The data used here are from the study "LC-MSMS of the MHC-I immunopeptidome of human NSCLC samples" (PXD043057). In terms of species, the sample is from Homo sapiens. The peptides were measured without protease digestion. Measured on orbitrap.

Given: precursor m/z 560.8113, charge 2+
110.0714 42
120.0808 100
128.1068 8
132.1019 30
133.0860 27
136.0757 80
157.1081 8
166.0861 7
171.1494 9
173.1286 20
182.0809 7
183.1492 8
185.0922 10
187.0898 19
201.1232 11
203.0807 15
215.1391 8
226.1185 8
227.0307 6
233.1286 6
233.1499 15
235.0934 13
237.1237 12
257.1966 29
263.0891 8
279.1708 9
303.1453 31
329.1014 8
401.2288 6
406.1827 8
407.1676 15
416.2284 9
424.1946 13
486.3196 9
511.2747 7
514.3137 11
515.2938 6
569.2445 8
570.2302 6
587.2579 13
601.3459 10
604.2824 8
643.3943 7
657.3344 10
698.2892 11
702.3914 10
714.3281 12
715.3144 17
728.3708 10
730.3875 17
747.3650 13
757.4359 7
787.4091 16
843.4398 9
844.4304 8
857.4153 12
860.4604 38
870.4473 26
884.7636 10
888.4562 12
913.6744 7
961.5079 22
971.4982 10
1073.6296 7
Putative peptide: VTYNKVLHF
Confidence: secure, 99%
Other possibilities: nothing close
Calculated monoisotopic mass: 1119.6077 Da
Error: +0.3 ppm
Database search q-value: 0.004
Taxon: Homo sapiens
Residues the ladder does not order: none
Fragment assignments: [(166.09, "y1"), (303.15, "y2"), (416.23, "y3"), (515.29, "y4"), (643.39, "y5"), (757.44, "y6"), (511.27, "y8++"), (201.12, "b2"), (401.23, "b7-NH3++"), (173.13, "a2"), (110.07, "H immonium"), (120.08, "F immonium"), (136.08, "Y immonium")]
Likely also present: RPFISEGTTL/2 at m/z 560.80, with y1 132.10, y2 233.15, b4 514.31, b5 601.35, b6 730.39, b7 787.41, b8 888.46